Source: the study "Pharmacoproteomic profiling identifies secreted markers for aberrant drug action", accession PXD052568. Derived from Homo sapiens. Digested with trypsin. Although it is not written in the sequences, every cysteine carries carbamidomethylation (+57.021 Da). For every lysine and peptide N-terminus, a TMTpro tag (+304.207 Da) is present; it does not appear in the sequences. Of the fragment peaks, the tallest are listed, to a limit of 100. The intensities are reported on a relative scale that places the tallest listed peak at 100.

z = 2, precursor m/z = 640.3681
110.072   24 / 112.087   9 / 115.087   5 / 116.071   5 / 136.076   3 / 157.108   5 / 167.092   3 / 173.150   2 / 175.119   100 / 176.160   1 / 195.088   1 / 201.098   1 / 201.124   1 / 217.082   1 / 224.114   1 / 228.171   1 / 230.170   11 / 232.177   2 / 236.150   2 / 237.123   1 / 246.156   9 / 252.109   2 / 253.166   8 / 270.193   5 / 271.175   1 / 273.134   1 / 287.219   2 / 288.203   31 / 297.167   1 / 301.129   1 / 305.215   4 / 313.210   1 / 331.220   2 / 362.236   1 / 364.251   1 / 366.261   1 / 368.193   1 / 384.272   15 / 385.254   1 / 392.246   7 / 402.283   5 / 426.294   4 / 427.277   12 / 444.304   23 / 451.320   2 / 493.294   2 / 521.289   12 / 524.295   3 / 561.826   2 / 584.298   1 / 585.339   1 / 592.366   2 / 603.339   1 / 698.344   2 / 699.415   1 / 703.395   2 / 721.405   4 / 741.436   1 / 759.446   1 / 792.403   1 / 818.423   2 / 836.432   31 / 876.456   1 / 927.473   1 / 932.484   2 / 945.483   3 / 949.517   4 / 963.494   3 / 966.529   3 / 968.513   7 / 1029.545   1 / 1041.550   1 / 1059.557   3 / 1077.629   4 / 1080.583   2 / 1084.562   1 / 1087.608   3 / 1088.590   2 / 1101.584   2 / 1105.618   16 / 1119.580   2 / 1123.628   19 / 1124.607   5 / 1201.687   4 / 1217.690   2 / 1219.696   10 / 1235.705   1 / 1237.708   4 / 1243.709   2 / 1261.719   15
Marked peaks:
175.119: y1 +R
331.220: y2 +R
444.304: y3 +L
759.446: y6 +VTD
392.246: b1 +S
521.289: b2 +E
721.405: b4 +VT
836.432: b5 +D
949.517: b6 +L
1105.618: b7 +R
157.108: y1-H2O
313.210: y2-H2O
426.294: y3-H2O
427.277: y3-NH3
741.436: y6-H2O
703.395: b4-H2O
818.423: b5-H2O
1087.608: b7-H2O
1088.590: b7-NH3
364.251: a1
493.294: a2
592.366: a3
1077.629: a7
201.124: int(VT)
217.082: int(TD)
270.193: int(LR)
112.087: imm(R-NH3)
305.215: tag ion
Suggested sequence: SEVTDLRR
How sure: firm, 98%
Modified residues: only the fixed ones; Matched intensity: 51%; Bond coverage: 6 of 7; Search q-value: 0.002; Order not fixed by the main ion series: V3-T4